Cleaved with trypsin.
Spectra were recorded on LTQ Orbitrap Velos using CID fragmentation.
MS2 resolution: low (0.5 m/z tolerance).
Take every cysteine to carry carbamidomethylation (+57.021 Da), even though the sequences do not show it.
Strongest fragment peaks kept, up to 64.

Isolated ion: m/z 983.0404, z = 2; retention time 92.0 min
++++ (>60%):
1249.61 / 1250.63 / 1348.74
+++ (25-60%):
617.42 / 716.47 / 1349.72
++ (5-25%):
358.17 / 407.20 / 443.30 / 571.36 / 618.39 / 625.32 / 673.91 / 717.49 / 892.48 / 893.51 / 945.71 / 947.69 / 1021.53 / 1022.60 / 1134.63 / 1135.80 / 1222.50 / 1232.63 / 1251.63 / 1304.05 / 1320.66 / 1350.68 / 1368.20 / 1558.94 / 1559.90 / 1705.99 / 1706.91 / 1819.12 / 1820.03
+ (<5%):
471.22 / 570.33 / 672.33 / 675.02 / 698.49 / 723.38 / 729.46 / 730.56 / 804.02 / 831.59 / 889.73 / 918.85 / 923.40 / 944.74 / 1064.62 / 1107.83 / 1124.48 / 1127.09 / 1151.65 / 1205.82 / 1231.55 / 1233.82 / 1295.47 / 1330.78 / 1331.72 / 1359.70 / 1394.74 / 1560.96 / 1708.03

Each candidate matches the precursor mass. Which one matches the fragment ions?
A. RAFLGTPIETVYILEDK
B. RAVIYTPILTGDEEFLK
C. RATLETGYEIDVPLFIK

Candidate C: RATLETGYEIDVPLFIK.

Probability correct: 99%
Identified fragments: 1249.61 -> b11; 1348.74 -> b12; 1250.63 -> b11 iso1; 1349.72 -> b12 iso1; 617.42 -> y5; 716.47 -> y6; 1021.53 -> b9; 1320.66 -> a12; 717.49 -> y6 iso1; 1558.94 -> b14; 1705.99 -> b15; 1706.91 -> b15 iso1; 892.48 -> b8; 1022.60 -> b9 iso1; 1134.63 -> b10; 407.20 -> y3; 571.36 -> b5; 1559.90 -> b14 iso1; 618.39 -> y5 iso1; 1232.63 -> b11-NH3; 1135.80 -> b10 iso1; 1819.12 -> b16; 1820.03 -> b16 iso1; 625.32 -> b11++; 893.51 -> b8 iso1; 944.74 -> y8; 1331.72 -> b12-NH3; 729.46 -> b7; 698.49 -> y6-H2O; 831.59 -> y7; 672.33 -> b6; 1330.78 -> b12-H2O; 1233.82 -> b11-NH3 iso1; 723.38 -> b13++; 1231.55 -> b11-H2O; 1394.74 -> y12